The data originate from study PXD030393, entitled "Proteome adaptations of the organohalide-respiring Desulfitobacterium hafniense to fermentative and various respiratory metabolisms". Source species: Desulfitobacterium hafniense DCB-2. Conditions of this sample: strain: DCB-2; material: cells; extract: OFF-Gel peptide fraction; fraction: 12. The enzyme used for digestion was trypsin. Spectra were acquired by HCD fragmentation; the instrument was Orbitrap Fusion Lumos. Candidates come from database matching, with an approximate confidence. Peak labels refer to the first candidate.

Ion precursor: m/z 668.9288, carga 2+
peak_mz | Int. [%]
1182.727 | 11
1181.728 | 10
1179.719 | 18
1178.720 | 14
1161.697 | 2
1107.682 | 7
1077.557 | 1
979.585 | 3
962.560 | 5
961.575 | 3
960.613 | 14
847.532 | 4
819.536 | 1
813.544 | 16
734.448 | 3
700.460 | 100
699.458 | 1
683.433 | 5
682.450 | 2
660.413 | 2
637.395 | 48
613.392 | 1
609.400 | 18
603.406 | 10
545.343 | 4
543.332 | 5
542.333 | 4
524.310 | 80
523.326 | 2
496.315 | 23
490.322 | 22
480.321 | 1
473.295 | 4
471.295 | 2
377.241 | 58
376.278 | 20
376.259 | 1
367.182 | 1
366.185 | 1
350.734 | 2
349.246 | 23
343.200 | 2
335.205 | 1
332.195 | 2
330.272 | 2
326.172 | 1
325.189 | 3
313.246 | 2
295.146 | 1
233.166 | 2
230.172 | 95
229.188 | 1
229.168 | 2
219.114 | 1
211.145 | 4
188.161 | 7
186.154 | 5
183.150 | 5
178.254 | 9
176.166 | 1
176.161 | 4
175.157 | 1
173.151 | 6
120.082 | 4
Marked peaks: 120.082 [imm(F)] | 183.150 [int LP-CO] | 211.145 [int LP] | 230.172 [tag ion] | 325.189 [int PLN] | 349.246 [a1] | 350.734 [y4++] | 376.278 [y1] | 377.241 [b1] | 473.295 [y2-NH3] | 490.322 [y2] | 496.315 [a2] | 524.310 [b2] | 603.406 [y3] | 609.400 [a3] | 637.395 [b3] | 660.413 [precursor-NH3++] | 682.450 [y4-H2O] | 683.433 [y4-NH3] | 700.460 [y4] | 734.448 [b4] | 813.544 [y5] | 819.536 [a5] | 847.532 [b5] | 960.613 [y6] | 961.575 [b6]
Likeliest peptide: [+229.1629]-FFLPLNK[+229.1629]
Est. probability: 99%
Modifications: a TMT 6/10/11-plex tag on the N-terminus and a TMT 6/10/11-plex tag on K7 | Monoisotopic mass: 1335.8320 Da | Precursor error: +8.2 ppm | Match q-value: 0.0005 | Neutral mass: 1335.843 Da